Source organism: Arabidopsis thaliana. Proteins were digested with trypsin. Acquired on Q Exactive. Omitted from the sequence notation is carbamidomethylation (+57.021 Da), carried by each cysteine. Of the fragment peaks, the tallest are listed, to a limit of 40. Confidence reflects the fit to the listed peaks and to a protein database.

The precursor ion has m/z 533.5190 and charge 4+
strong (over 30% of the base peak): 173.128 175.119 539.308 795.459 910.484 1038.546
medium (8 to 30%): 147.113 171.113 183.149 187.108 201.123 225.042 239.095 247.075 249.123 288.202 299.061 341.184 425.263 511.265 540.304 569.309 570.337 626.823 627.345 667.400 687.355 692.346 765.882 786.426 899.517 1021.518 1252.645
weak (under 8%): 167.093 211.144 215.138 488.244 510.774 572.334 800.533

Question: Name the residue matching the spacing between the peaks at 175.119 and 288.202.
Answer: Subtraction gives 113.083, which matches the residue mass of leucine or isoleucine (L/I) (113.084).

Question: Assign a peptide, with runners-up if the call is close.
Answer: SLTGIEFMDVQDQKNHLR
Confidence: near certain

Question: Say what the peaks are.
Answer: y1 +R 175.119; y2 +L 288.202; y3 +H 425.263; y4 +N 539.308; y5 +K 667.400; y6 +Q 795.459; y7 +D 910.484; y8 +Q 1038.546; y9^2+ +V 569.309; y10 +D 1252.645; y10^2+ 626.823; y11^2+ +M 692.346; y12^2+ +F 765.882; b2 +SL 201.123; y8-NH3 1021.518; y8-H2O^2+ 510.774; y8-NH3^2+ 511.265; b4-H2O 341.184; a2 173.128; internal GI 171.113; internal LT 215.138; internal MD 247.075

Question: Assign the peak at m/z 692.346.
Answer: m/z: 692.346 | Ion: y11^2+ | Description: the last 11 residues (MDVQDQKNHLR), charge 2+

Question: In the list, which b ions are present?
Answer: b2.